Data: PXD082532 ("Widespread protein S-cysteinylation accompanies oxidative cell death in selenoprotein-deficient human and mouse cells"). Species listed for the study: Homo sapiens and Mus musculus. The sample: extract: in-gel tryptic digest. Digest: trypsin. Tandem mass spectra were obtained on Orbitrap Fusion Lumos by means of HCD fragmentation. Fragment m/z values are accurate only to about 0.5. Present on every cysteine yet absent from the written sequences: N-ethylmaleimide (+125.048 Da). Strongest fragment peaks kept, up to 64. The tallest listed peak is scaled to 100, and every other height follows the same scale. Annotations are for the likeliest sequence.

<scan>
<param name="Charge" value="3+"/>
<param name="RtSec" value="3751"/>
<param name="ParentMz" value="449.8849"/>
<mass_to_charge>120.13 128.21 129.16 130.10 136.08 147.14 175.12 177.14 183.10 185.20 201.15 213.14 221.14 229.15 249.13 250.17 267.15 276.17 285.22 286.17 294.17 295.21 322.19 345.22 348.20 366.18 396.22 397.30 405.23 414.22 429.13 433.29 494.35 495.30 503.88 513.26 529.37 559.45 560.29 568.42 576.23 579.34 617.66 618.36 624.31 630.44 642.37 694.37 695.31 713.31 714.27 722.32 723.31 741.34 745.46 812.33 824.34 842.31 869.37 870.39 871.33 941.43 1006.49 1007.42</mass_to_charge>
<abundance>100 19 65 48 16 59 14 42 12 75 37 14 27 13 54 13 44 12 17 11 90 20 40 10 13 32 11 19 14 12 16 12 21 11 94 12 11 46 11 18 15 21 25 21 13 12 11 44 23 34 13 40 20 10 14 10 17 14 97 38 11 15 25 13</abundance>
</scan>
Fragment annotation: 147.14 = y1, 294.17 = y2, 494.35 = y4, 722.32 = y5, 869.37 = y6, 1006.49 = y7, 503.88 = y7^2, 568.42 = y8^2, 617.66 = y9^2, 213.14 = b2, 129.16 = y1-H2O, 276.17 = y2-H2O, 405.23 = y3-H2O, 185.20 = a2, 120.13 = immonium F, 723.31 = y5+i, 870.39 = y6+i, 1007.42 = y7+i
Call: LVEHFCAEFK
Estimated confidence: very high, 99%
PTMs: only the fixed ones | Formula: C63H90N14O17S | Calculated mass: 1346.6329 Da | Bond coverage: 8 of 9 | Observed mass: 1346.633 Da | Order not fixed by the main ion series: A7-E8